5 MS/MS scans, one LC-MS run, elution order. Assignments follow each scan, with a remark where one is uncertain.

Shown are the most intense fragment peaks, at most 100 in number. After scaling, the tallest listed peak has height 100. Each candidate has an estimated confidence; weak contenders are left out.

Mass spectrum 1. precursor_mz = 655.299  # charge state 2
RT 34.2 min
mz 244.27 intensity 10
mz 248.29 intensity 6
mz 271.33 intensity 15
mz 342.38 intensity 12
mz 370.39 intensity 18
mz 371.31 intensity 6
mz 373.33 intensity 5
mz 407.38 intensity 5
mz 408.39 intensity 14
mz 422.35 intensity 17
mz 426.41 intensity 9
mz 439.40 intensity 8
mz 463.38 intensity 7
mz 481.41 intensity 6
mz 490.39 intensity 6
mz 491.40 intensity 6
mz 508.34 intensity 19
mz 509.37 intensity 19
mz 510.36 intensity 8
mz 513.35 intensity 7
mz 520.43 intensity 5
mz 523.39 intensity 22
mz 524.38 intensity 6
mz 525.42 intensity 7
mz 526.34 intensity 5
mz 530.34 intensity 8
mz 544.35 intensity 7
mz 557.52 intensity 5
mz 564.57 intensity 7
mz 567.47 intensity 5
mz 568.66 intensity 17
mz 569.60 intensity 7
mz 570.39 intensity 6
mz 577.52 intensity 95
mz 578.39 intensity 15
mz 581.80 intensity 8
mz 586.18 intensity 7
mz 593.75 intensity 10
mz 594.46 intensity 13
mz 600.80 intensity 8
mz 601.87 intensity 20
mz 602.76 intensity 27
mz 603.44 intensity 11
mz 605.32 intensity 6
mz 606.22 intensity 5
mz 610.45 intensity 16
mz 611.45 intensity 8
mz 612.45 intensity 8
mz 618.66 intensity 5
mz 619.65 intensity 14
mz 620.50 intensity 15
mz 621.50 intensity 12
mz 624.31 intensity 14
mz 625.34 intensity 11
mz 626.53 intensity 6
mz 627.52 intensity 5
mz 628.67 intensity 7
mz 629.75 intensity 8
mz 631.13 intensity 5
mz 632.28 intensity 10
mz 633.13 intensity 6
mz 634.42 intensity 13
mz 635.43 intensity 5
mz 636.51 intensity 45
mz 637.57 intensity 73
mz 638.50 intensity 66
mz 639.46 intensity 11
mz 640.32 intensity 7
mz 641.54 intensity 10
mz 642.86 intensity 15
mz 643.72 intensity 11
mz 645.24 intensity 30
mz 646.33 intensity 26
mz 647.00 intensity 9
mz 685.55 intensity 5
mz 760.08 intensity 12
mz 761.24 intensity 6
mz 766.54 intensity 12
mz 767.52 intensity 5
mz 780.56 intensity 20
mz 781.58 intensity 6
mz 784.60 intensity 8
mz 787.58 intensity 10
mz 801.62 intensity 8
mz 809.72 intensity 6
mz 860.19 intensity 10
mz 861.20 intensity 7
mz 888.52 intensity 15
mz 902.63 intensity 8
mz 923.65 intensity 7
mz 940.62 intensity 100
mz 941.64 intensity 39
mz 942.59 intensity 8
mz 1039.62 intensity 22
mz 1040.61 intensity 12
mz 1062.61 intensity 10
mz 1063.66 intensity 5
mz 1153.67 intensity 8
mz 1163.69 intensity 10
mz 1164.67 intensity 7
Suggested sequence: GVNVC(pam)QETC(cam)TK
Confidence: highly likely
Monoisotopic mass: 1308.5802 Da | Matched intensity: 33% | Cleavages seen: 8 of 10 | Organism: Homo sapiens
Ion assignments:
- 248.29: y2
- 271.33: b3
- 342.38: a4
- 370.39: b4
- 408.39: y3
- 491.40: y4-H2O
- 509.37: y4
- 510.36: y4 13C
- 520.43: y8(2+)
- 544.35: b5
- 577.52: y9(2+)
- 766.54: y6
- 767.52: y6 13C
- 801.62: b7
- 902.63: b8
- 940.62: y7
- 941.64: y7 13C
- 1039.62: y8
- 1040.61: y8 13C
- 1062.61: b9
- 1063.66: b9 13C
- 1153.67: y9
- 1163.69: b10
- 1164.67: b10 13C

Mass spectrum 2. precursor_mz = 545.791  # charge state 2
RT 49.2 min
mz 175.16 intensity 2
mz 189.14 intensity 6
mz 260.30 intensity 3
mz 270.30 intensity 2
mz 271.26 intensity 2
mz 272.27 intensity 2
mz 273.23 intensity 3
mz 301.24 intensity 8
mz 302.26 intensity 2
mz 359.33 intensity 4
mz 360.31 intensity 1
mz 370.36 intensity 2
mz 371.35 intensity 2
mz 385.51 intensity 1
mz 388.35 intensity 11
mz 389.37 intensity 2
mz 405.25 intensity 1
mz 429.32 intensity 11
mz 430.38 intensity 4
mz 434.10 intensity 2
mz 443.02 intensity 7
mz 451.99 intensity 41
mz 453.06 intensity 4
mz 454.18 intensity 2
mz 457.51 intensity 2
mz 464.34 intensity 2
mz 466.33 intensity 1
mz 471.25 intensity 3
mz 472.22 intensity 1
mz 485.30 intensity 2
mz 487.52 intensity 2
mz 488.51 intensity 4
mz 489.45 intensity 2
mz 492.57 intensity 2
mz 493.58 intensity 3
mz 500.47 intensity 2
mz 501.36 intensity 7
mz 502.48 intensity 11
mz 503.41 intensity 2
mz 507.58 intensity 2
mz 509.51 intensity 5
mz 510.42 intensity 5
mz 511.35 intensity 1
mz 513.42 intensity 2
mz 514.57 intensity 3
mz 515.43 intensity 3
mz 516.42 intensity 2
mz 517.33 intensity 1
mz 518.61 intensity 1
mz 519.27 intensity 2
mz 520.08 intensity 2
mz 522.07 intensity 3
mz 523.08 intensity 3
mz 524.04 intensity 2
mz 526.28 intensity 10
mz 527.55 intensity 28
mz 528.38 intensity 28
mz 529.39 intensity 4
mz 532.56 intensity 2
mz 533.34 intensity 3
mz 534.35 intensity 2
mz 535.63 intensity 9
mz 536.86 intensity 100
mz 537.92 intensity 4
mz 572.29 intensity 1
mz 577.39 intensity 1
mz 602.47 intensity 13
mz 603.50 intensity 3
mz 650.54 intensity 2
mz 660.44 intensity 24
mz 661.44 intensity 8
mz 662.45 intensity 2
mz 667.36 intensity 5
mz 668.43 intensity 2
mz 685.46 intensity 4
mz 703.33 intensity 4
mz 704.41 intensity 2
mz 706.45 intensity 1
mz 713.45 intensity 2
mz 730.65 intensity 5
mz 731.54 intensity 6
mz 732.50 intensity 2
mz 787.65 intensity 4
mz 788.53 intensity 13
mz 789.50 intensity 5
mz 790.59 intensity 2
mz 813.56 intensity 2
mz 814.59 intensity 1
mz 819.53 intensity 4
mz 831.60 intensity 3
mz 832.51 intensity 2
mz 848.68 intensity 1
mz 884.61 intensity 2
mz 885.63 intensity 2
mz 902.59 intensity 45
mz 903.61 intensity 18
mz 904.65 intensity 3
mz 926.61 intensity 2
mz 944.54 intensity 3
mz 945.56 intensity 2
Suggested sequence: STNGQ(deam)TIQLK
Confidence: more likely than not
Close rivals: STN(deam)GQTIQLK (less likely)
The fragments leave the site open.
Organism: Homo sapiens
Ion assignments (best match):
- 189.14: b2
- 260.30: y2
- 370.36: y3-H2O
- 388.35: y3
- 389.37: y3 13C
- 451.99: y8(2+)
- 471.25: b5-H2O
- 501.36: y4
- 502.48: y9(2+)
- 536.86: parent-H2O(2+)
- 602.47: y5
- 603.50: y5 13C
- 685.46: b7-H2O
- 703.33: b7
- 704.41: b7 13C
- 731.54: y6
- 732.50: y6 13C
- 788.53: y7
- 789.50: y7 13C
- 831.60: b8
- 832.51: b8 13C
- 884.61: y8-H2O
- 902.59: y8
- 903.61: y8 13C
- 926.61: b9-H2O
- 944.54: b9
- 945.56: b9 13C

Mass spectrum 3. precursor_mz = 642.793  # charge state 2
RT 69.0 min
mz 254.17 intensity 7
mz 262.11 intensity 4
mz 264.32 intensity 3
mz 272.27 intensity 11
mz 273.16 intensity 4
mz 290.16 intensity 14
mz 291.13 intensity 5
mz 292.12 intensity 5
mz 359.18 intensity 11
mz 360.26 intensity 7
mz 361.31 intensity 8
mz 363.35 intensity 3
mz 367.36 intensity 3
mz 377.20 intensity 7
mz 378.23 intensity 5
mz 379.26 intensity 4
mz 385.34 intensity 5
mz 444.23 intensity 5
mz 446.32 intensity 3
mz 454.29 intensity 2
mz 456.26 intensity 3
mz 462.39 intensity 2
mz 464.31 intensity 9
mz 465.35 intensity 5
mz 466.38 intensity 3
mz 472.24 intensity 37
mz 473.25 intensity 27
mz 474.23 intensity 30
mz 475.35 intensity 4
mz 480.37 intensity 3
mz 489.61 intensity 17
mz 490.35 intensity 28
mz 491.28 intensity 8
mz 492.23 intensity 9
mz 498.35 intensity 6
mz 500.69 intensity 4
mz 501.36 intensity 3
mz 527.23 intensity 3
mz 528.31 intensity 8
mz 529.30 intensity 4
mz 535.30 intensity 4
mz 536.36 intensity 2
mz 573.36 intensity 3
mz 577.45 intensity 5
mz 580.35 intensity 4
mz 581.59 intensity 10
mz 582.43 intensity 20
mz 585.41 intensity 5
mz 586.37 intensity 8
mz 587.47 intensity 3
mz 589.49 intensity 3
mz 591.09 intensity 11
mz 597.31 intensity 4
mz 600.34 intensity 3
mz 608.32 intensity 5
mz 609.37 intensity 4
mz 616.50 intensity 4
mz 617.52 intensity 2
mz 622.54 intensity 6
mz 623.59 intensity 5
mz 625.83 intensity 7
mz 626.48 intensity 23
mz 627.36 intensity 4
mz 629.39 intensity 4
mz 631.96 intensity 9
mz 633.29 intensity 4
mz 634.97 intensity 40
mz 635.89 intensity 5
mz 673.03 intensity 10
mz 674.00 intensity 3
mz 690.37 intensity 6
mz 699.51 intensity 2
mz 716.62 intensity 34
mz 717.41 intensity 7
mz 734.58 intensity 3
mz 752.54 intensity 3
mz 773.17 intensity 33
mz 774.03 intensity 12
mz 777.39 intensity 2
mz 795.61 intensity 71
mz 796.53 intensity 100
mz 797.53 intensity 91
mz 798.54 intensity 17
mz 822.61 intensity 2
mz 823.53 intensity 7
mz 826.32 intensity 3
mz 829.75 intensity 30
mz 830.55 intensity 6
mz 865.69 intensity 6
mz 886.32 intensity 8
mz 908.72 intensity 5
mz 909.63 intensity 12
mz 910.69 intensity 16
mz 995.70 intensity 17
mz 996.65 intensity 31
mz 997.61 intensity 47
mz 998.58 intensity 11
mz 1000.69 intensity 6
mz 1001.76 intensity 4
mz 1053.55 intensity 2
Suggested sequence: DC(pam)SLPYATESK
Confidence: highly likely
Monoisotopic mass: 1283.5704 Da | Matched intensity: 21% | Cleavages seen: 5 of 10 | Organism: Homo sapiens
Ion assignments:
- 272.27: b2-H2O
- 290.16: b2
- 359.18: b3-H2O
- 363.35: y3
- 377.20: b3
- 462.39: a4
- 464.31: y4
- 472.24: b4-H2O
- 489.61: y9-H2O(2+)
- 490.35: b4
- 491.28: b4 13C
- 795.61: y7
- 908.72: y8
- 995.70: y9

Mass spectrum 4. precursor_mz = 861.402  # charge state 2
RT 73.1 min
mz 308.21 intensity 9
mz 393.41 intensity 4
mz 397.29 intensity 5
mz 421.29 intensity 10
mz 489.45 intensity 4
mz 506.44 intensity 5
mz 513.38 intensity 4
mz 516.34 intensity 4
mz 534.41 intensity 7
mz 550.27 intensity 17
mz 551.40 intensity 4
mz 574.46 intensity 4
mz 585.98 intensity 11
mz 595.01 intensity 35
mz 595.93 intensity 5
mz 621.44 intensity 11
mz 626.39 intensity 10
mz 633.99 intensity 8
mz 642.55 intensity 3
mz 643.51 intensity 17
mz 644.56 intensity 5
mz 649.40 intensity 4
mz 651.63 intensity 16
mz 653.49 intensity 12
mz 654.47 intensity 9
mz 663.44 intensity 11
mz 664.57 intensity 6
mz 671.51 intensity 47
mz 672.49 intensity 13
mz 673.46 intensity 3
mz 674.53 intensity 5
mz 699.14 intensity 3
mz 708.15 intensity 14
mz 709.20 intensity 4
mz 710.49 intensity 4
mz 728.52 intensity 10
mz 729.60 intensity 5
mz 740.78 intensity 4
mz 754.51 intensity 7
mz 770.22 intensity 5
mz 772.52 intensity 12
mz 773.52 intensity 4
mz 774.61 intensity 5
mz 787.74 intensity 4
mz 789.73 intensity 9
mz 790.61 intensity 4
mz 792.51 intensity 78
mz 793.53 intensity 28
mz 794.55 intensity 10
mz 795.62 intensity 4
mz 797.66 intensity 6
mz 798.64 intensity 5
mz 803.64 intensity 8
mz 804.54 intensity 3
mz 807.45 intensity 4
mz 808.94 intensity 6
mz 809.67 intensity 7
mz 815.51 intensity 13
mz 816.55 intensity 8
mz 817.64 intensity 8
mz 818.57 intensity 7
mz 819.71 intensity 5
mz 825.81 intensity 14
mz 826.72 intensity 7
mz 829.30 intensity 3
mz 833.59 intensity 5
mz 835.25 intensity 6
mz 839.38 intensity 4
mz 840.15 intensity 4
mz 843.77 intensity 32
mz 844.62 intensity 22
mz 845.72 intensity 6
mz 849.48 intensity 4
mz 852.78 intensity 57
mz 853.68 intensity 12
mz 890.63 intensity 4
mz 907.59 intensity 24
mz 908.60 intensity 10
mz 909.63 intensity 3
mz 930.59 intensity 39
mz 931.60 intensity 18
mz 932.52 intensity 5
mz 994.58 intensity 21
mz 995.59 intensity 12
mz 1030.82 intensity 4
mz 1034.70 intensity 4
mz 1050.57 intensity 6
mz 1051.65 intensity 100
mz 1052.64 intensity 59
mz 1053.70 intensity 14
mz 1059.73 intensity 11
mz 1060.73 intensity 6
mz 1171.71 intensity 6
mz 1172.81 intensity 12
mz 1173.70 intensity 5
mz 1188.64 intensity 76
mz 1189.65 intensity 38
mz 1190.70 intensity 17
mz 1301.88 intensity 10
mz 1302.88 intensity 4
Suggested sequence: SGYLLHGSN(deam)EITC(cam)NR
Confidence: almost certain
Monoisotopic mass: 1720.7839 Da | Matched intensity: 69% | Cleavages seen: 10 of 14 | Organism: Homo sapiens
Ion assignments:
- 308.21: b3
- 393.41: a4
- 421.29: b4
- 506.44: a5
- 516.34: b5-H2O
- 534.41: b5
- 550.27: y4
- 551.40: y4 13C
- 595.01: y10(2+)
- 643.51: a6
- 651.63: y11(2+)
- 653.49: b6-H2O
- 663.44: y5
- 664.57: y5 13C
- 671.51: b6
- 672.49: b6 13C
- 708.15: y12(2+)
- 710.49: b7-H2O
- 728.52: b7
- 729.60: b7 13C
- 789.73: y13(2+)
- 792.51: y6
- 793.53: y6 13C
- 815.51: b8
- 816.55: b8 13C
- 852.78: parent-H2O(2+)
- 907.59: y7
- 908.60: y7 13C
- 930.59: b9
- 931.60: b9 13C
- 994.58: y8
- 995.59: y8 13C
- 1051.65: y9
- 1052.64: y9 13C
- 1059.73: b10
- 1060.73: b10 13C
- 1171.71: y10-NH3
- 1172.81: b11
- 1173.70: b11 13C
- 1188.64: y10
- 1189.65: y10 13C

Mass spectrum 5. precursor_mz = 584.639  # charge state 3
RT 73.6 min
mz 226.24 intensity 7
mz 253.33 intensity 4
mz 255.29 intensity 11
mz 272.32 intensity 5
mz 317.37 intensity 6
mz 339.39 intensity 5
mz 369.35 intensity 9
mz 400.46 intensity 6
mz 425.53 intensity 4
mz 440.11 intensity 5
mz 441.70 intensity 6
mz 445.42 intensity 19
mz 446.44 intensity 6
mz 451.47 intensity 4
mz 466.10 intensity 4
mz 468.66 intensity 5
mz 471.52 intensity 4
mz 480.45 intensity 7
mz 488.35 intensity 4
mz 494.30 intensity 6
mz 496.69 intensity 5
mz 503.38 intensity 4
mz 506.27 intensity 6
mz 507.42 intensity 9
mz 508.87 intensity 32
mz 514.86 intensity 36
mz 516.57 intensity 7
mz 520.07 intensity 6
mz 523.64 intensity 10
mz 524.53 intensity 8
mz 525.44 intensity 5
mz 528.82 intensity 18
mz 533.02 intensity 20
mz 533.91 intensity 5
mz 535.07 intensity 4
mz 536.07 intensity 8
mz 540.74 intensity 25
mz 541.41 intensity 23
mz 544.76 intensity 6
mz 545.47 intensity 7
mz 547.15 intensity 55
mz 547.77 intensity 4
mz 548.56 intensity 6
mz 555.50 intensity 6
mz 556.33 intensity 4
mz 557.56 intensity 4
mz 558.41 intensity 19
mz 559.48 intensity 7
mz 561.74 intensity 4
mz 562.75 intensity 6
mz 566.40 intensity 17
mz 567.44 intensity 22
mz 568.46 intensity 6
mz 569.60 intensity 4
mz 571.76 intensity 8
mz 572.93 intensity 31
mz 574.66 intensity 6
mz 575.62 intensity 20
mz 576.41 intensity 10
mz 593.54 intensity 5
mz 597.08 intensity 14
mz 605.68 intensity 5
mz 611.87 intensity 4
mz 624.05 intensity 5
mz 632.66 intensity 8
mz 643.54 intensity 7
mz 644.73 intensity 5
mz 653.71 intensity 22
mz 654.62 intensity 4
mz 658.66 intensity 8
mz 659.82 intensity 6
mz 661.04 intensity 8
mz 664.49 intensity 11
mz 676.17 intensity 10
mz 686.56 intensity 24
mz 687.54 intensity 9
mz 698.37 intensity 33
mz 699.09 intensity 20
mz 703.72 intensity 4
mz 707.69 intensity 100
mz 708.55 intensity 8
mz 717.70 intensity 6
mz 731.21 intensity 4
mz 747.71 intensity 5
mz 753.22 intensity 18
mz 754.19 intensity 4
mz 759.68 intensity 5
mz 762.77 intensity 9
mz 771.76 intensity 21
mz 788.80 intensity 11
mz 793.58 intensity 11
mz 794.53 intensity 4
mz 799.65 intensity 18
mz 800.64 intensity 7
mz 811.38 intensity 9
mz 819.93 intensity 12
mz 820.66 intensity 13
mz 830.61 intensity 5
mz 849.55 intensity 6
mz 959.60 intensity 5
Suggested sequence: LSAQSAQYSQQLQAAR with an M+2 precursor
Confidence: less likely
Ion assignments:
- 272.32: b3
- 317.37: y3
- 400.46: b4
- 445.42: y4
- 446.44: y4 13C
- 451.47: y8(2+)
- 533.02: y9(2+) or b10(2+)
- 541.41: b6-NH3 or y5-NH3
- 558.41: b6 or y5
- 597.08: y10(2+) or b11(2+)
- 632.66: y11(2+)
- 653.71: b12(2+)
- 676.17: y12(2+)
- 686.56: y6
- 687.54: y6 13C
- 753.22: b14(2+)
- 788.80: b15(2+)
- 849.55: b8

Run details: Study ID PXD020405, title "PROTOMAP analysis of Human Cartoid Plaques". Source species: Homo sapiens. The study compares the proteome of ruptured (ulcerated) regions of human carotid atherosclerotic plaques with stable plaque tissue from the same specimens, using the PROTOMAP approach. Proteins were subjected to digestion with trypsin. Fragmentation technique: CID. The fragment scans are low resolution (about ±0.5 m/z).